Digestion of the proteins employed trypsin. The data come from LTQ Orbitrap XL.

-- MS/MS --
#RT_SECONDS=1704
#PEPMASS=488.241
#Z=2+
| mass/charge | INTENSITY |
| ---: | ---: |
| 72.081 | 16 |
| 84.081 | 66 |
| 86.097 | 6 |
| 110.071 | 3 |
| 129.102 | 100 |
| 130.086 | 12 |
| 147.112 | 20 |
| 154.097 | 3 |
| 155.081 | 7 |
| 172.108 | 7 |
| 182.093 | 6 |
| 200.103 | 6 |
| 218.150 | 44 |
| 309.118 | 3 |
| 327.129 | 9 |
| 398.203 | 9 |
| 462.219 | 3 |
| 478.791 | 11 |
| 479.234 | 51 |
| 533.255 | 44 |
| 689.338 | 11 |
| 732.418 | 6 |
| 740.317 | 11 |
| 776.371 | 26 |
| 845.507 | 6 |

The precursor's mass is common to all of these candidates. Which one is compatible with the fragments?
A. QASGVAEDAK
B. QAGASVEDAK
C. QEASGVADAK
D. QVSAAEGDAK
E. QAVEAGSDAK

A, that is, QASGVAEDAK. Match counts for b and y ions: 7 for A, 5 for B, 2 for C, 2 for D and 4 for E.

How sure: 0.99
Matched peaks:
  72.08 immonium V
  84.08 immonium K-17
  129.10 y(1)-18
  130.09 y(1)-17
  147.11 y(1)
  172.11 a(2)
  182.09 b(2)-18
  200.10 b(2)
  218.15 y(2)
  327.13 b(4)-17
  462.22 y(4)
  479.23 prec-18^2+
  533.26 y(5)
  689.34 y(7)
  740.32 b(8)-18
  776.37 y(8)